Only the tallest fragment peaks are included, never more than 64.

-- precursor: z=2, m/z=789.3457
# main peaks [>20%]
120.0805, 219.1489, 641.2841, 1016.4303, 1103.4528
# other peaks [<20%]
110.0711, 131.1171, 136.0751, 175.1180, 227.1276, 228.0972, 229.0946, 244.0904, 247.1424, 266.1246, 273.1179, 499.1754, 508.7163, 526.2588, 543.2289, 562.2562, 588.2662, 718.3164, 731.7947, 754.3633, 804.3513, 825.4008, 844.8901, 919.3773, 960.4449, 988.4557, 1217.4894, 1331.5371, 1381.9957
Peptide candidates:
#1 VFNNSPDESSYYR	very high, 99%
Chemical formula: C69H96N18O25; Theoretical neutral mass: 1576.6794 Da; Error: -1.6 ppm; Cleavages seen: 8 of 12; Neutral mass: 1576.677 Da
Ions assigned:
Imm-F	120.0805
Imm-Y	136.0751
y1	175.1180
a2	219.1489
b2	247.1424
y8 2+	508.7163
y9-H2O 2+	543.2289
b5	562.2562
y4	588.2662
y6	804.3513
y7	919.3773
y8	1016.4303
y9	1103.4528
y10	1217.4894
y11	1331.5371

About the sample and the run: In terms of species, the sample is from Homo sapiens. Fragmentation method: HCD.